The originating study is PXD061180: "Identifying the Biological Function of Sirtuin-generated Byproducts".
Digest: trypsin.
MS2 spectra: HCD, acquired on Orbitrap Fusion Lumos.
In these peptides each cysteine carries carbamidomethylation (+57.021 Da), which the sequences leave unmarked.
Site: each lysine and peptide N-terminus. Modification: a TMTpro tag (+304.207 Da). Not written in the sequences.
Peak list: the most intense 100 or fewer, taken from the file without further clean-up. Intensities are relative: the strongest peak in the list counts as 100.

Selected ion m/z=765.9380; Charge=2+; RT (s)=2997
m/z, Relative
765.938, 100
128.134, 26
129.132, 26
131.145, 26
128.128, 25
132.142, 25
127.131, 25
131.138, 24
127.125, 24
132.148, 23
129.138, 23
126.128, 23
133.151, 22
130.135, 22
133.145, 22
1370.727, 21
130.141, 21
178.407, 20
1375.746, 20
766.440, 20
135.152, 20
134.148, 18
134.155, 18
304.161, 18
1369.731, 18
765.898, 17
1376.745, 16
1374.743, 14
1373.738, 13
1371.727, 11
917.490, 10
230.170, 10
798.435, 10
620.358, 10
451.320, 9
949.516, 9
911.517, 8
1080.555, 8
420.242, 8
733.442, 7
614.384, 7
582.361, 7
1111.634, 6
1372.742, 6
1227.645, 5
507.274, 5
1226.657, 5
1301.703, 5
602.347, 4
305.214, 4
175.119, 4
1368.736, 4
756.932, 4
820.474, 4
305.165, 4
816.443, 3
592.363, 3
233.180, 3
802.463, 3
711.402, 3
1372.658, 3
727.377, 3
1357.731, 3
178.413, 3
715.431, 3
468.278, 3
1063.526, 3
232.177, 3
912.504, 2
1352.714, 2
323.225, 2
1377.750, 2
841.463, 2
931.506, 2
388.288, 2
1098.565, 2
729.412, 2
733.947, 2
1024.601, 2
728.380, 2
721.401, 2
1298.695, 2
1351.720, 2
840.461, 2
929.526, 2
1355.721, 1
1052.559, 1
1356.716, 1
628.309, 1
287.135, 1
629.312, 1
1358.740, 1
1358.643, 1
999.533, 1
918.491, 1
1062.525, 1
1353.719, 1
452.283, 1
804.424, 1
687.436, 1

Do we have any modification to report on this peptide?
No reportable modification.

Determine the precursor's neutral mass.
Result 1529.861 Da; calc: (m/z − 1.00728) × 2.

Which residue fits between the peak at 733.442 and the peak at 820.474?
Observed 87.032, residue mass 87.032, matched to serine (S).

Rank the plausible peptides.
DSILSEMK
Assignment confidence: 99%

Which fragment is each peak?
precursor^2 (765.938) | tag reporter (128.134) | tag reporter (129.132) | tag reporter (131.145) | tag reporter (128.128) | tag reporter (132.142) | tag reporter (127.131) | tag reporter (131.138) | tag reporter (127.125) | tag reporter (132.148) | tag reporter (129.138) | tag reporter (126.128) | tag reporter (133.151) | tag reporter (130.135) | tag reporter (133.145) | tag reporter (130.141) | precursor^2+i (766.440) | tag reporter (135.152) | tag reporter (134.148) | tag reporter (134.155) | y4 (798.435) | b3 (620.358) | y1 (451.320) | b6 (949.516) | y5 (911.517) | b7 (1080.555) | b1 (420.242) | b4 (733.442) | y2 (582.361) | y7 (1111.634) | b2 (507.274) | b3-18 (602.347) | tag ion (305.214) | precursor-18^2 (756.932) | b5 (820.474) | a3 (592.363) | b5-18 (802.463) | y3 (711.402) | b4-18 (715.431) | b6-18 (931.506) | y6 (1024.601) | a7 (1052.559)

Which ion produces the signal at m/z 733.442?
The signal at m/z 733.442 is annotated b4: the first 4 residues (DSIL), charge 1+.

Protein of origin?
Structural maintenance of chromosomes protein 3 (SMC3, Q9UQE7), residues 733 to 740.